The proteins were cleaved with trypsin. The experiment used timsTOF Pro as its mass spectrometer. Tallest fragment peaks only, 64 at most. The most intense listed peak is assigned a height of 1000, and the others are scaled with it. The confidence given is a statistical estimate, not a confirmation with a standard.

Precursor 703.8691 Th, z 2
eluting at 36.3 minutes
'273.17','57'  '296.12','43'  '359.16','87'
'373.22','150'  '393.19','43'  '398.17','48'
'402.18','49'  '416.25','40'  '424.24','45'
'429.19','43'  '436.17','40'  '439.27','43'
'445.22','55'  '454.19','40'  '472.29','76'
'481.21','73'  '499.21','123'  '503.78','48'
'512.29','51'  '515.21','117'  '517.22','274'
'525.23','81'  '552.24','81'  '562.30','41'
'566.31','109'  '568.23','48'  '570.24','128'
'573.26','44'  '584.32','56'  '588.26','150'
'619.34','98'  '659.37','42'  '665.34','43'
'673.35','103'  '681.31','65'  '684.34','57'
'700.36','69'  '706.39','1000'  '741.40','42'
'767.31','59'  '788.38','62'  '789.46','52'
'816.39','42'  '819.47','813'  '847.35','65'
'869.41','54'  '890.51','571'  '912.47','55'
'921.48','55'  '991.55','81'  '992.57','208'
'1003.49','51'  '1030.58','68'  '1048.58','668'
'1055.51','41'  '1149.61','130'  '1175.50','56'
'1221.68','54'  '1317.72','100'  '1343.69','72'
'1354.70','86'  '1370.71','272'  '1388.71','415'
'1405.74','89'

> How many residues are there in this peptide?
It contains 14 residues.

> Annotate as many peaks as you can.
y6 (706.39); y7 (819.47); y10 (1048.58); y8 (890.51); b6 (517.22); y3 (373.22); b7 (588.26); y11 (1149.61); b7-H2O (570.24); b6-H2O (499.21); y11-H2O++ (566.31); b4 (359.16); y9 (991.55); y4 (472.29); y10-H2O (1030.58); b9 (788.38); b5-H2O (398.17)

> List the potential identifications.
1. ADATGTAISFVTPR 99%

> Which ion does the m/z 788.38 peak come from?
The ion observed at m/z 788.38 is b9. It represents the first 9 residues (ADATGTAIS), charge 1+.

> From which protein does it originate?
ATP-dependent RNA helicase RhlE (SAMN05444388_105196, A0A1M5P2R2), residues 338 to 351.

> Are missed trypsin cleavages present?
No, none.